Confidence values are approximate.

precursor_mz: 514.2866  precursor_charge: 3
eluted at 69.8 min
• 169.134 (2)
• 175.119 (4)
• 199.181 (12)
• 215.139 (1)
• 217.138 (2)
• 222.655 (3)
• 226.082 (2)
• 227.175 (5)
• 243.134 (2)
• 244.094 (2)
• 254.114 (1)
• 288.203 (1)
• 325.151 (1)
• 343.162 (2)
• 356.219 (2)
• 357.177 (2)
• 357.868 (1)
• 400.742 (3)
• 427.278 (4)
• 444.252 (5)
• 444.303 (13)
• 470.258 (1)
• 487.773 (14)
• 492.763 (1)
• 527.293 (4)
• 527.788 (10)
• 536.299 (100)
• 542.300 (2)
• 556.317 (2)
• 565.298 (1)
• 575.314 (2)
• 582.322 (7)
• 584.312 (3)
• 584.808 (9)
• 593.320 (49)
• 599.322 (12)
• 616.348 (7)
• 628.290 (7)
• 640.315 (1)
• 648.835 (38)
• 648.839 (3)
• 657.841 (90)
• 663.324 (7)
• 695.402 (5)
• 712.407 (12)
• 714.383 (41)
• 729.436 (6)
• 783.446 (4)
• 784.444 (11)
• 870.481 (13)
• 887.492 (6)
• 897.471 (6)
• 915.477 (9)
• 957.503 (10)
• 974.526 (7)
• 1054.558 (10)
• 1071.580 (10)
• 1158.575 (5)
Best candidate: LLENPSSALGDIRR
Estimated confidence: 99%
Mods: none | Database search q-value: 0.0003 | Protein: Cartilage intermediate layer protein 2 (Cilp2, D3Z7H8) | Residues: 1123-1136 | Observed mass: 1539.838 Da | Stretches of unproven order: G10-D11, I12-R13
What each peak is:
175.12	y1
199.18	a2
215.14	int LE-CO
222.66	y3++
226.08	int EN-H2O
227.18	b2
243.13	int LE
244.09	int EN
343.16	int PSSA
356.22	b3
357.18	int LEN
400.74	y7++
427.28	y3-NH3
444.25	y8++
444.30	y3
470.26	b4
487.77	y9++
527.29	y10-H2O++
527.79	y10-NH3++
536.30	y10++
542.30	y4-NH3
584.31	y11-H2O++
584.81	y11-NH3++
593.32	y11++
599.32	y5-NH3
616.35	y5
648.84	y12-H2O++
657.84	y12++
712.41	y6-NH3
714.38	y13++
729.44	y6
783.45	y7-NH3
870.48	y8-NH3
957.50	y9-NH3
974.53	y9
1054.56	y10-NH3
1071.58	y10

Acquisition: Organism: Mus musculus. Sample conditions: strain: CBB6F1; material: mandible (dentary); genotype: wild type; treatment: post-mortem at 21 °C; time: 24 h post-mortem. Digestion protease: trypsin. MS used: Q Exactive.